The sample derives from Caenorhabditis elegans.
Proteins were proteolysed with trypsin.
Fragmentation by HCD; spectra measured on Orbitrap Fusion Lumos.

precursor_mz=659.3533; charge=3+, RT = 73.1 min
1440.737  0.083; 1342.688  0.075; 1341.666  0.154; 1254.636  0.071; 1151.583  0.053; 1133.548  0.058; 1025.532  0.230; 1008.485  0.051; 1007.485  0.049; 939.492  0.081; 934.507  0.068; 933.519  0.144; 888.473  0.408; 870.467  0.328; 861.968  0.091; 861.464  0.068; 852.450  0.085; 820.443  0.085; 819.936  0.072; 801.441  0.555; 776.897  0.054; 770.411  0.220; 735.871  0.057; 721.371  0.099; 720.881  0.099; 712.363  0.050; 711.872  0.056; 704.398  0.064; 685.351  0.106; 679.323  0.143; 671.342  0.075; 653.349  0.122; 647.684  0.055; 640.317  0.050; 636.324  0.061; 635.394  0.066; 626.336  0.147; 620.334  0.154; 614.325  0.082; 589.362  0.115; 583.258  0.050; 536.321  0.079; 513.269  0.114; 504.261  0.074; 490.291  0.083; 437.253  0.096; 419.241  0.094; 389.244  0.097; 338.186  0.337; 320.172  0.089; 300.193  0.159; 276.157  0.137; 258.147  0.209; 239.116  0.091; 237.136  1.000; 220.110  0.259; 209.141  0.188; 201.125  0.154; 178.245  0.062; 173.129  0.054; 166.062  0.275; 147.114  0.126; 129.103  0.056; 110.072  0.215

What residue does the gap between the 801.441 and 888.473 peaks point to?
The residue matching the gap of 87.032 is serine (S), residue mass 87.032.

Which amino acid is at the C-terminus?
K, that is, lysine.

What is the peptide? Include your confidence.
VHTVVVSTQHSPDVTLEK
Confidence: 0.99

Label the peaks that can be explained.
* 110.072 = imm H
* 129.103 = y1-H2O
* 147.114 = y1
* 173.129 = int. TV-CO
* 201.125 = int. TV
* 209.141 = a2
* 237.136 = b2
* 239.116 = int. HT
* 258.147 = y2-H2O
* 276.157 = y2
* 300.193 = int. TVV
* 320.172 = b3-H2O
* 338.186 = b3
* 389.244 = y3
* 419.241 = b4-H2O
* 437.253 = b4
* 490.291 = y4
* 504.261 = y9-H2O^2+
* 513.269 = y9^2+
* 536.321 = b5
* 589.362 = y5
* 626.336 = y17^3+
* 635.394 = b6
* 653.349 = p-H2O^3+
* 671.342 = y12^2+
* 685.351 = b13-H2O^2+
* 704.398 = y6
* 711.872 = y13-H2O^2+
* 712.363 = y13-NH3^2+
* 720.881 = y13^2+
* 770.411 = y14^2+
* 801.441 = y7
* 819.936 = y15^2+
* 820.443 = y15^2+ isotope
* 861.464 = y16-H2O^2+
* 861.968 = y16-NH3^2+
* 870.467 = y16^2+
* 888.473 = y8
* 933.519 = b9-H2O
* 934.507 = b9-NH3
* 1025.532 = y9
* 1254.636 = y11
* 1341.666 = y12
* 1440.737 = y13